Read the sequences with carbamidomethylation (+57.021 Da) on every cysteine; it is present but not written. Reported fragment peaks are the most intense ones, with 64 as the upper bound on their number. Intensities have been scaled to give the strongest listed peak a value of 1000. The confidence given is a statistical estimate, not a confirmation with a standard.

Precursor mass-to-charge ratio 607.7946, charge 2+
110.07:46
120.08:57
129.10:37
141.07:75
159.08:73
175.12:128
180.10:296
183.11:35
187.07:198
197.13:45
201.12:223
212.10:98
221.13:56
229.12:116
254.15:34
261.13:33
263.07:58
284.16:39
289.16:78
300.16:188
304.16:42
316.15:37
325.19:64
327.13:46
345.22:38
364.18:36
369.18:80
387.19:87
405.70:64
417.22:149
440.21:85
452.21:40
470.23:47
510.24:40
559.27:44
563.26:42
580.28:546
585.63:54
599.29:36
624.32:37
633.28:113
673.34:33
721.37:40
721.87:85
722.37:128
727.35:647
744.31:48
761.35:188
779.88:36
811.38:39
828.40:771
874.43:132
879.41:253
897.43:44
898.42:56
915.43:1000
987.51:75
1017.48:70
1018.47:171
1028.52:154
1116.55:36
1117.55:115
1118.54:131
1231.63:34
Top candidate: ADLSTFYQNR
Confidence in the match: high
Calculated monoisotopic mass: 1213.5728 Da
Precursor mass error: +1.6 ppm
Intensity explained: 61%
Precursor neutral mass: 1213.575 Da
Residues the ladder does not order: A1-D2
Annotation: 120.08 immonium F, 159.08 a2, 175.12 y1, 183.11 int. LS-H2O, 187.07 b2, 201.12 int. LS, 229.12 int. DL, 289.16 y2, 300.16 b3, 316.15 int. DLS, 364.18 y5^2, 369.18 b4-H2O, 387.19 b4, 405.70 y6-H2O^2, 417.22 y3, 470.23 b5-H2O, 563.26 y4-NH3, 580.28 y4, 727.35 y5, 811.38 y6-NH3, 828.40 y6, 897.43 y7-H2O, 915.43 y7, 1028.52 y8

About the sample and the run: Derived from Scophthalmus maximus. The sample: material: liver lipid droplets; time: 48 hours post-injection; treatment: PBS injection (control). The digest was prepared with trypsin. Mass spectrometer Q Exactive HF, fragmentation HCD.